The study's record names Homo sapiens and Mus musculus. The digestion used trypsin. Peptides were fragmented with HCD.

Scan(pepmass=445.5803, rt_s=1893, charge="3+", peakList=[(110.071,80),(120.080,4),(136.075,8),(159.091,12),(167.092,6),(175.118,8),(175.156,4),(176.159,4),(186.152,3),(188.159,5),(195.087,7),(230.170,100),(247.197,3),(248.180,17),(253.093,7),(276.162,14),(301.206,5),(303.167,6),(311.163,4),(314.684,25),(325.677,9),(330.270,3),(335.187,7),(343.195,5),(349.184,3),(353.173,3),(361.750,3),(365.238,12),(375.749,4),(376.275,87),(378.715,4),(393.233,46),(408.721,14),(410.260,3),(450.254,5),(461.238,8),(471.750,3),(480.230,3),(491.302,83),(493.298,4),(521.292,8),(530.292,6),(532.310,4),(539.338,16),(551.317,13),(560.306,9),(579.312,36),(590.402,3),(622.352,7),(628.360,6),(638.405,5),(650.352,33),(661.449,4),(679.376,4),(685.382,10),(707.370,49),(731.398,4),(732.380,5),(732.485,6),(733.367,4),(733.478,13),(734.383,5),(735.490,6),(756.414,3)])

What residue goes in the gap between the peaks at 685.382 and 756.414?
Gap: 71.032 | Match: alanine (A) | Residue mass: 71.037

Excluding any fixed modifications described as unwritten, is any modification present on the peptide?
Yes, modified as follows: a TMT 6/10/11-plex tag on the N-terminus and a TMT 6/10/11-plex tag on K7.

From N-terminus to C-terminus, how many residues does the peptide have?
The peptide has 7 residues.

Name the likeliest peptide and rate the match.
[TMT6plex]-YWAGHDK[TMT6plex]
Est. probability: 99%

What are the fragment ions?
y1 at 376.28, y2 at 491.30, y3 at 628.36, y3++ at 314.68, y4 at 685.38, y4++ at 343.20, y5 at 756.41, y5++ at 378.72, y6++ at 471.75, b1 at 393.23, b2 at 579.31, b3 at 650.35, b4 at 707.37, b6++ at 480.23, a1 at 365.24, a2 at 551.32, a3 at 622.35, a4 at 679.38, internal-GH-CO at 167.09, internal-GH at 195.09, internal-HD at 253.09, H immonium at 110.07, Y immonium at 136.08, W immonium at 159.09, intact tag at 230.17

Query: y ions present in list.
y1, y2, y3, y4, y5 and y6.

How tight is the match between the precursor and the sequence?
m/z (calc) = 445.5801; error = +0.5 ppm.

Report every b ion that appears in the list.
b1, b2, b3, b4 and b6.

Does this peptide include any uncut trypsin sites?
None present.